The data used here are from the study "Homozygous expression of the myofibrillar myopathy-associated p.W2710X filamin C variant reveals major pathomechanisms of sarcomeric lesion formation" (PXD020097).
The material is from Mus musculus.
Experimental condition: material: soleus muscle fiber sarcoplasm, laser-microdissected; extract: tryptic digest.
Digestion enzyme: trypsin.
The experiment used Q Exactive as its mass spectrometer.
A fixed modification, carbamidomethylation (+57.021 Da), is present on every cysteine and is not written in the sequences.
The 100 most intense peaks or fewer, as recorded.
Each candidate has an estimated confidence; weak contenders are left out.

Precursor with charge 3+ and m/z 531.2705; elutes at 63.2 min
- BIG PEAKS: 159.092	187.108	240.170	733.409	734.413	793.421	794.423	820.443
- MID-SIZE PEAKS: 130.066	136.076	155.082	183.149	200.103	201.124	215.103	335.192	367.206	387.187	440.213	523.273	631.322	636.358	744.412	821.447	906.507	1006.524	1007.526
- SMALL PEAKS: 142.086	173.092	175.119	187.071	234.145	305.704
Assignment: DVATAQWSPLSTTSK
Assignment confidence: confident
Mods: none
Molecular formula: C69H110N18O25
Monoisotopic mass: 1590.7890 Da
Bond coverage: 9 of 14
Source protein: Titin (Ttn, A2ASS6)
Protein positions: 19139-19153
Measured neutral mass: 1590.790 Da
Order taken from the database: D1-V2, A3-T4, A5-Q6, S11-T12, S14-K15
Peak labels: 234.145 y2, 335.192 y3, 523.273 y5, 636.358 y6, 733.409 y7, 367.206 y7²⁺, 820.443 y8, 1006.524 y9, 215.103 b2, 387.187 b4, 159.092 y3-H2O²⁺, 440.213 b5-H2O, 187.108 a2, 155.082 int AT-H2O, 173.092 int AT, 200.103 int AQ, 201.124 int LS, 734.413 y7+i, 821.447 y8+i, 1007.526 y9+i